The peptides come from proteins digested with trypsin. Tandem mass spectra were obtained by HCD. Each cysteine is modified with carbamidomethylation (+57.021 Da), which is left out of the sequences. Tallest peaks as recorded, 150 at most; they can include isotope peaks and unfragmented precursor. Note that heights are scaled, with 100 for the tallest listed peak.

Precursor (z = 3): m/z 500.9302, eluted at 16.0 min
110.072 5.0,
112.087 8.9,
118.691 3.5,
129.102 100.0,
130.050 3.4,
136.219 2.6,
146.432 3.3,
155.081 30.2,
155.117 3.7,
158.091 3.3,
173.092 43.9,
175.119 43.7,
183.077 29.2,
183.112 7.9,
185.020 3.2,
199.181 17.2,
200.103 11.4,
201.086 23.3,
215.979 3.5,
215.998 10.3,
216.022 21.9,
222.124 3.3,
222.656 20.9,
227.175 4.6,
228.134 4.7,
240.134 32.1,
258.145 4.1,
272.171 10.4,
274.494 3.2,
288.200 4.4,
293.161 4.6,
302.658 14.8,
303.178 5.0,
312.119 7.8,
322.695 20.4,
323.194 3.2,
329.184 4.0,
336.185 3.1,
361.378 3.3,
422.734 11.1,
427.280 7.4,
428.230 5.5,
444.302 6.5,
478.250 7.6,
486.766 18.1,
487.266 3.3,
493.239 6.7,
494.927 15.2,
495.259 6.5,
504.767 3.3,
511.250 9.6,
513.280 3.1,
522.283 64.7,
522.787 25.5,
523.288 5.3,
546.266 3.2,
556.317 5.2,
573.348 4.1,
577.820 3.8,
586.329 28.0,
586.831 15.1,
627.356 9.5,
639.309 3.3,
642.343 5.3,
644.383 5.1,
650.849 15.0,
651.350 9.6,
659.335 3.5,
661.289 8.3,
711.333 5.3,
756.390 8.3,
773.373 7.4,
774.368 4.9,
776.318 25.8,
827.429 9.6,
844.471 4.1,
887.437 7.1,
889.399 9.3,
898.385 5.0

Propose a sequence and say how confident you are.
EAEKAQAEAELRR
P(correct): 0.99

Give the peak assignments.
112.087 (imm. R-NH3); 158.091 (y1-NH3); 173.092 (a2); 175.119 (y1); 183.077 (b2-H2O); 200.103 (int. AQ); 201.086 (b2); 222.656 (y3++); 240.134 (int. EK-H2O); 258.145 (int. EK); 312.119 (b3-H2O); 322.695 (y5++); 323.194 (y5++ isotope); 329.184 (int. AEK); 422.734 (y7++); 427.280 (y3-NH3); 444.302 (y3); 478.250 (y8-NH3++); 486.766 (y8++); 487.266 (y8++ isotope); 494.927 (prec-H2O+++); 495.259 (prec-H2O+++ isotope); 511.250 (b5-H2O); 513.280 (y9-H2O++); 522.283 (y9++); 522.787 (y9++ isotope); 523.288 (y9++ 2nd isotope); 556.317 (y4-NH3); 573.348 (y4); 577.820 (y10-NH3++); 586.329 (y10++); 586.831 (y10++ isotope); 627.356 (y5-NH3); 639.309 (b6-H2O); 642.343 (y11-NH3++); 644.383 (y5); 650.849 (y11++); 651.350 (y11++ isotope); 711.333 (b7-NH3); 756.390 (y6-NH3); 827.429 (y7-NH3); 844.471 (y7)

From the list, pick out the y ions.
y1, y3, y4, y5, y7, y8, y9, y10 and y11.

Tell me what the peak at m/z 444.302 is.
The ion observed at m/z 444.302 is y3. It represents the last 3 residues (LRR), charge 1+.

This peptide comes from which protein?
Antigen II/3 (elp, Q05768), residues 434 to 446; the same sequence is also encoded elsewhere (other genes: 3).

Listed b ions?
b2.